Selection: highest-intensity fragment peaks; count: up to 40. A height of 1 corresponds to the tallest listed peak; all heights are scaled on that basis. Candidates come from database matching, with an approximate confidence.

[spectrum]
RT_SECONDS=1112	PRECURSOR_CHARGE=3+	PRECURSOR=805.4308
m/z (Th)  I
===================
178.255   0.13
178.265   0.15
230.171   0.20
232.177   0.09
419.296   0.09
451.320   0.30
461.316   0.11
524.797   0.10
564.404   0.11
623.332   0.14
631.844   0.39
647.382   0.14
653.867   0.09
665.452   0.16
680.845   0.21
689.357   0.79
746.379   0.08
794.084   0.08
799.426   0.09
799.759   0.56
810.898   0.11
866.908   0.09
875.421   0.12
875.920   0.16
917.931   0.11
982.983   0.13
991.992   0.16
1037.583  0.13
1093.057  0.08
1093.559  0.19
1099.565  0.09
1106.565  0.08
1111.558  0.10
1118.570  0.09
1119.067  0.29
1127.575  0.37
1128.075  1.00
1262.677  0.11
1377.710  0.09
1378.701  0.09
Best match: (tmtpro)-RGETSGRVDDNEETIK(tmtpro) - almost certain, 99%
Modified residues: a TMTpro tag on the N-terminus and a TMTpro tag on K16
Calculated monoisotopic mass: 2413.2694 Da
Share of listed intensity explained: 54%
Bond coverage: 10 of 15
Source protein: Adenylate kinase isoenzyme 1 (Ak1, Q9R0Y5)
Protein's organism: Mus musculus
Ion assignments: 451.320: y1 +K(tmtpro), 564.404: y2 +I, 665.452: y3 +T, 1037.583: y6 +NEE, 461.316: b1 +(tmtpro)-R, 647.382: b3 +GE, 524.797: b7(2+), 1262.677: b9 +VD, 631.844: b9(2+), 1377.710: b10 +D, 689.357: b10(2+), 746.379: b11(2+) +N, 810.898: b12(2+) +E, 875.421: b13(2+) +E, 623.332: b9-NH3(2+), 680.845: b10-NH3(2+), 866.908: b13-NH3(2+), 799.426: prec-H2O(3+), 799.759: prec-NH3(3+), 875.920: b13(2+) isotope, 1378.701: b10 isotope

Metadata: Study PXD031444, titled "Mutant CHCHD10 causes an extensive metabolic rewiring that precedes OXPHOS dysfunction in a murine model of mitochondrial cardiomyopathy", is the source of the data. The sample comes from Mus musculus. Recorded for this sample: material: heart. The sample was digested using trypsin. The mass spectrometer used was Orbitrap Fusion Lumos, with HCD as the fragmentation method.